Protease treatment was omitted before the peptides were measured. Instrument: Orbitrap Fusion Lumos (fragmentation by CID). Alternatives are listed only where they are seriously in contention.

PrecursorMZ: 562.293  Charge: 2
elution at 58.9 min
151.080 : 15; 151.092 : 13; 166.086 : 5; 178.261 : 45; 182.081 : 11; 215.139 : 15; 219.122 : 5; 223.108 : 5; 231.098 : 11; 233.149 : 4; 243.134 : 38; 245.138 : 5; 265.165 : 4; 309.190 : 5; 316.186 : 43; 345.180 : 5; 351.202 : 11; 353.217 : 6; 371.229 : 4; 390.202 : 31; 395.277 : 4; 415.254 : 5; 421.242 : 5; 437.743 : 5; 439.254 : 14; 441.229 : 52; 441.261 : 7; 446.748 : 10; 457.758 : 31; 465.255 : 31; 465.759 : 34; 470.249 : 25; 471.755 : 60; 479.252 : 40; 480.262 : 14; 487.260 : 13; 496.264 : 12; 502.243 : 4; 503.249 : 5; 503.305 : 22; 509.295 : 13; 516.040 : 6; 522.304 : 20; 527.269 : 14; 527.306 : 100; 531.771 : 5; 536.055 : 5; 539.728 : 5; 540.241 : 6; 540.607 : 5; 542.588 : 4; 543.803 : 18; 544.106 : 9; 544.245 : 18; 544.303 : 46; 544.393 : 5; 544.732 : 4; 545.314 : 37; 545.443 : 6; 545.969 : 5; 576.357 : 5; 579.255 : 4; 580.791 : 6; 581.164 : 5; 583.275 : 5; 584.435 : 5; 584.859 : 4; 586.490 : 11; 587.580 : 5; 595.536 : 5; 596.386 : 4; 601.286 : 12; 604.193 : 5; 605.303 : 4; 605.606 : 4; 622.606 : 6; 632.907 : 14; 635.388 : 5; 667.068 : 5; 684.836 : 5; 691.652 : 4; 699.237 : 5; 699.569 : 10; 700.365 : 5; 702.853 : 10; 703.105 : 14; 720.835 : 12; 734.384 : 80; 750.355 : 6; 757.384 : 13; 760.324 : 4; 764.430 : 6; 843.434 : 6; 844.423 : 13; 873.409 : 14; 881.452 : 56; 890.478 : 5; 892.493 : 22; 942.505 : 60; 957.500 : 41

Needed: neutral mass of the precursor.
1122.571 Da, where the mass equals 2 times (m/z − 1.00728).

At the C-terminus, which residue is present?
Tyrosine (Y).

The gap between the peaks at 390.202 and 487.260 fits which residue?
For a gap of 97.058, the match is proline (P), with residue mass 97.053.

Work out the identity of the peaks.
[(182.081, "y1"), (215.139, "a2"), (243.134, "b2"), (390.202, "b3"), (441.229, "y7 2+"), (471.755, "b8 2+"), (487.260, "b4"), (734.384, "y6"), (843.434, "b7"), (881.452, "y7"), (942.505, "b8")]

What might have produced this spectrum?
1) LEFPAREVY (0.99)
Likely interfering peptide: TEQEIRSLF (2+), giving y1 166.086, b2 231.098, y4 522.304, b5 601.286, y5 635.388, b6 757.384, y6 764.430, y7 892.493, b8 957.500